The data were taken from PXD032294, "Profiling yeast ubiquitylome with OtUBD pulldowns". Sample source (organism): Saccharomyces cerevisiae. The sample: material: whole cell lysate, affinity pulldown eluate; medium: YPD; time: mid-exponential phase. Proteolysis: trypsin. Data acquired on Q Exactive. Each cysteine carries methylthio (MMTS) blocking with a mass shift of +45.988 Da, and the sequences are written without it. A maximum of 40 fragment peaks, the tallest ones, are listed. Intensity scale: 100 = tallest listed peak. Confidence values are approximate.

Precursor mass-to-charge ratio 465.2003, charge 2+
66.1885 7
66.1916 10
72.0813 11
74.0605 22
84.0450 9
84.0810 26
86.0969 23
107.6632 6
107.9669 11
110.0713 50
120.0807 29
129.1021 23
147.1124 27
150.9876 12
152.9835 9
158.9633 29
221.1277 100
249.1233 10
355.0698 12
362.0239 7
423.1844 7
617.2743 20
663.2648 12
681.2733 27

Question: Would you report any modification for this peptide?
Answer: Yes: oxidation on M5.

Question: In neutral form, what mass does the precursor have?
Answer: Evaluating 2 × (m/z − 1.00728) gives 928.386 Da.

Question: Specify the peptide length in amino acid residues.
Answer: Peptide length = 7 residues.

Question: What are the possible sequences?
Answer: TFEEM[+15.9949]EK [95%]

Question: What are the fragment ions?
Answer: 221.1277 -> a2+, 120.0807 -> imm F, 681.2733 -> y5+, 147.1124 -> y1+, 84.0810 -> imm K-NH3, 129.1021 -> y1-H2O+, 74.0605 -> a1+, 617.2743 -> y5-CH4SO+, 663.2648 -> y5-H2O+, 249.1233 -> b2+, 84.0450 -> imm E-H2O, 423.1844 -> y3+

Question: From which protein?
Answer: Alpha-1,3-mannosyltransferase MNN1 (MNN1, P39106), residues 654 to 660.

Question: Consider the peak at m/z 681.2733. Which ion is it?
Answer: The peak at m/z 681.2733 is the ion y5+, which here means the last 5 residues (EEMEK), charge 1+.

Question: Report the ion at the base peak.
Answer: Assignment for m/z 221.1277: a2+, i.e. the first 2 residues (TF), charge 1+, minus CO.